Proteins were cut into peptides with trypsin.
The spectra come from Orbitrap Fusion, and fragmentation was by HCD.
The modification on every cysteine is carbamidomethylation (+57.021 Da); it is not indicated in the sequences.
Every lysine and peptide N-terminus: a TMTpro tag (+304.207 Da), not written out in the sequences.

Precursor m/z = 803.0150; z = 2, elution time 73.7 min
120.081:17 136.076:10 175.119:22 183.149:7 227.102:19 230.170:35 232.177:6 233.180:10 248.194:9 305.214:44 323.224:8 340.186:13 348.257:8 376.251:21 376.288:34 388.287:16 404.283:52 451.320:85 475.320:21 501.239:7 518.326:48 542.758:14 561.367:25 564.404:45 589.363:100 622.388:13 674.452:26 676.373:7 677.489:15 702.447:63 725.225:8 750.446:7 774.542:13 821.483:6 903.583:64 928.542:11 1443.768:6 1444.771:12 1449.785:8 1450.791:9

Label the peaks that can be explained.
{"589.363": "b3", "451.320": "y1", "903.583": "y5", "702.447": "b4", "404.283": "b1", "518.326": "b2", "564.404": "y2", "305.214": "whole tag", "376.288": "a1", "674.452": "a4", "561.367": "a3", "227.102": "PE internal", "677.489": "y3", "340.186": "LPE internal", "928.542": "b6"}

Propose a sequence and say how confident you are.
VNALPEILK - 0.99

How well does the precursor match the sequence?
The calculated value is m/z 803.0152, and the resulting error is -0.2 ppm.